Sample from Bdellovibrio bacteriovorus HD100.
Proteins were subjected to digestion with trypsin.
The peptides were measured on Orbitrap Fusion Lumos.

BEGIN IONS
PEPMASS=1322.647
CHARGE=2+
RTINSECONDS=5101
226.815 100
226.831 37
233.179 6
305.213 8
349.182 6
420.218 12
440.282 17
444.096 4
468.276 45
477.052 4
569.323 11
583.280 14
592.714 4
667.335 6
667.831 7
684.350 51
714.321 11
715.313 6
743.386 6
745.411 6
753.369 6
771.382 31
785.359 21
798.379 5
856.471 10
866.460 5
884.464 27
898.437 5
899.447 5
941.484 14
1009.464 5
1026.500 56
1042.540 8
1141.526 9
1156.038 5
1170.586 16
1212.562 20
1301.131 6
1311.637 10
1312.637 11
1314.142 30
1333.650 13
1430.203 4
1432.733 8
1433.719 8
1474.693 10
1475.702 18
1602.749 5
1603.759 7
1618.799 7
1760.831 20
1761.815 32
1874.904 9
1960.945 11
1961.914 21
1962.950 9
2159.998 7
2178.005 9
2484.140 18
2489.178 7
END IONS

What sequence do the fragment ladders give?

From precursor m/z 1322.647 and charge 2+, the neutral mass comes to 2643.279 Da.

y ions: C-terminus first, starting mass water plus a proton (19.018):
y 349.182: +330.164 = a stretch of undetermined residues
y 420.218: +71.036 = A
y 583.280: +163.062 = Y
y 714.321: +131.041 = M
y 785.359: +71.038 = A
y 898.437: +113.078 = L/I
y 1026.500: +128.063 = Q
y 1141.526: +115.026 = D
y 1212.562: +71.036 = A
y 1311.637: +99.075 = V
y 1474.693: +163.056 = Y
y 1602.749: +128.056 = Q
y 1760.831: +158.082 = a gap, perhaps A + S, or G + T
y 1960.945: +200.114 = a gap, perhaps L/I + S, or T + V
Subtract the last y ion from the whole peptide (MH+): 683.34 = a stretch of undetermined residues

The b series is read from the N-terminus and starts from a proton (1.007):
b1 468.276: +467.269 = Y with the terminal +304.21
b2 569.323: +101.047 = T
b3 684.350: +115.027 = D
b4 771.382: +87.032 = S
b5 884.464: +113.082 = L/I
b6 941.484: +57.020 = G
b7 1042.540: +101.056 = T
b8 1170.586: +128.046 = Q
b9 1333.650: +163.064 = Y
b10 1432.733: +99.083 = V
b 1618.799: +186.066 = a gap, perhaps W, or A + D, or E + G

So far the sequence reads [TMTpro]-YTDSLGTQYVADQLAMYA{330.164}, with masses in place of the unread parts. Each L may be isoleucine.

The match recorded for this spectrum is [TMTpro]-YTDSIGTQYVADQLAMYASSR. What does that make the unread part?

The gap of 330.164 is SSR, calculated 330.165.
Peptide mass: 2643.281 Da (calculated).

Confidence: almost certain, 99%
Identified fragments: {"305.213": "tag ion", "349.182": "y3", "420.218": "y4", "440.282": "a1", "468.276": "b1", "569.323": "b2", "583.280": "y5", "684.350": "b3", "714.321": "y6", "743.386": "a4", "753.369": "b4-H2O", "771.382": "b4", "785.359": "y7", "856.471": "a5", "866.460": "b5-H2O", "884.464": "b5", "898.437": "y8", "899.447": "y8 M+1", "941.484": "b6", "1009.464": "y9-NH3", "1026.500": "y9", "1042.540": "b7", "1141.526": "y10", "1170.586": "b8", "1212.562": "y11", "1311.637": "y12", "1312.637": "y12 M+1", "1333.650": "b9", "1432.733": "b10", "1474.693": "y13", "1475.702": "y13 M+1", "1602.749": "y14", "1603.759": "y14 M+1", "1618.799": "b12", "1760.831": "y16", "1960.945": "y18", "2159.998": "y20-NH3"}